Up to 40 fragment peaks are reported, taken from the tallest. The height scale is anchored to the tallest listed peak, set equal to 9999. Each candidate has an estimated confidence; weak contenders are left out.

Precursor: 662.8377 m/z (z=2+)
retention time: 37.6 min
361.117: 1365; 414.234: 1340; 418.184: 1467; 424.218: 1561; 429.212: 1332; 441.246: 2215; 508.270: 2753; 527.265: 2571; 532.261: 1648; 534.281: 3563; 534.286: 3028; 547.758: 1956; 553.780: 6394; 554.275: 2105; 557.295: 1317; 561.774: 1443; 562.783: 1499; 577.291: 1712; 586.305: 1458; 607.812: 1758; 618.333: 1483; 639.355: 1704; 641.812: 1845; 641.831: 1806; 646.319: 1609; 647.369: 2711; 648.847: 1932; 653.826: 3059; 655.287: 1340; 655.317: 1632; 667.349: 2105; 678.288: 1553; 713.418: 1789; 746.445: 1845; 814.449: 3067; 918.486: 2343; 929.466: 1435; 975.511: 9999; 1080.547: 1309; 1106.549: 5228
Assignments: y5 534.286 | y6 +I 647.369 | y7 +V 746.445 | y9 +GD 918.486 | y10 +G 975.511 | y11 +M 1106.549 | y11²⁺ 553.780 | b7 678.288 | prec-H2O²⁺ 653.826 | int(MGGD) 361.117 | int(IQAT) 414.234
Top hit: AFMGGDVIQATSK, confident
Monoisotopic mass: 1323.6493 Da
Bonds covered: 6 of 12
Source protein: Uncharacterized protein (DWW04_13360, A0A0K2HM18)
Taxon: Phocaeicola dorei

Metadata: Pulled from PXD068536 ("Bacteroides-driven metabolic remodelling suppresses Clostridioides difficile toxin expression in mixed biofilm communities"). Taxonomy: Phocaeicola dorei CL02T00C15. Experimental condition: strain: CL02T00C15; medium: SAB+ broth. Digestion was done with trypsin. The instrument used was timsTOF Pro.